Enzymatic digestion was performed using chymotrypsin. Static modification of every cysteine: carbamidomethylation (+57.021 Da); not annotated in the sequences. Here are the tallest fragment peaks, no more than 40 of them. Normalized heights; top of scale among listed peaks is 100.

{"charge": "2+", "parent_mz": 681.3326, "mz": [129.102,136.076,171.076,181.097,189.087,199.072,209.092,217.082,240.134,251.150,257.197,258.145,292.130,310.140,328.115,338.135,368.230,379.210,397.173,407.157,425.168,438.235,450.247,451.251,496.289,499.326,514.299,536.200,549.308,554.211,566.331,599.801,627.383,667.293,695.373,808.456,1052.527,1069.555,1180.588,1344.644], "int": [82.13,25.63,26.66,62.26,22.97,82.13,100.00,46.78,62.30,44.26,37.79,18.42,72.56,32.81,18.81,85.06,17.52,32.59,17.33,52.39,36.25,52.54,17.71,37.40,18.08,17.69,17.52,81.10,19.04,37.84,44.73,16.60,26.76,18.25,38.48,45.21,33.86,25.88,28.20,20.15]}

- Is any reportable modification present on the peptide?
  Yes, this peptide has cyclisation to pyroglutamate on the N-terminus.

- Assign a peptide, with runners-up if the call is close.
  (pyro)-QPESEIEKKQY (99%)

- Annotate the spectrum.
  136.076 = imm(Y) | 181.097 = a2 | 189.087 = int. ES-CO | 199.072 = int. ES-H2O | 209.092 = b2 | 217.082 = int. ES | 240.134 = int. EK-H2O | 257.197 = int. KK | 258.145 = int. EK | 292.130 = y2-H2O | 310.140 = y2 | 338.135 = b3 | 397.173 = a4 | 407.157 = b4-H2O | 425.168 = b4 | 438.235 = y3 | 499.326 = int. IEKK | 514.299 = int. EKKQ | 536.200 = b5-H2O | 549.308 = y4-NH3 | 554.211 = b5 | 566.331 = y4 | 667.293 = b6 | 695.373 = y5 | 808.456 = y6 | 1052.527 = b9 | 1180.588 = b10